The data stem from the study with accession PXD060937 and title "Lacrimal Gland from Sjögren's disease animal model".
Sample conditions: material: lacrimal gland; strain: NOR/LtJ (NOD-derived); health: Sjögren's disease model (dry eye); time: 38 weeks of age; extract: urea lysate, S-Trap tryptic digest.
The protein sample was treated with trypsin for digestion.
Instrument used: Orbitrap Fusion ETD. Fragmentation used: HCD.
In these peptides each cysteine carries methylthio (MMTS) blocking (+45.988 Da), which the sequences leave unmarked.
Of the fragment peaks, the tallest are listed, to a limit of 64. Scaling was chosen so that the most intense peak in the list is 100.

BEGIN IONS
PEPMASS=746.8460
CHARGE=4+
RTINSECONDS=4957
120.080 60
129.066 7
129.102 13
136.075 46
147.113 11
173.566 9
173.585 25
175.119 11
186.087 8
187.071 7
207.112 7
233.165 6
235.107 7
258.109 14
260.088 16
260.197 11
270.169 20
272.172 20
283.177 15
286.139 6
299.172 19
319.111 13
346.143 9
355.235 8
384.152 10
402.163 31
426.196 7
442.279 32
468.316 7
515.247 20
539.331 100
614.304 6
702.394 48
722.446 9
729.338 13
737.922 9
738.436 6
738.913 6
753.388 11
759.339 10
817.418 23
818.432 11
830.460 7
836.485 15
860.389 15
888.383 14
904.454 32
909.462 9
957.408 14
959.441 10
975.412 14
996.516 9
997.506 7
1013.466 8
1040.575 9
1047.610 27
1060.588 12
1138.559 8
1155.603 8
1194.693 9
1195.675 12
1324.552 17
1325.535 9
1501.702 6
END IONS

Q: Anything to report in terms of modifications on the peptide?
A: Nope.

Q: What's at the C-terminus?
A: It is arginine (R).

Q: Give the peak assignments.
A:
539.33 y5
120.08 Imm-F
702.39 y6
136.08 Imm-Y
904.45 y8
442.28 y4
402.16 b5
817.42 y7
270.17 y5^2
515.25 b6
260.09 b3
860.39 b9
283.18 int. PGK
258.11 int. DAA
729.34 b8
175.12 y1
384.15 b5-18
959.44 b10
346.14 int. VDM
1013.47 y18^2
1138.56 y10
355.24 int. AAIV
235.11 int. SF
187.07 int. DA
207.11 int. SF-28

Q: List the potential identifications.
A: SGDAAIVDMVPGKPMCVESFSDYPPLGR - firm, 99%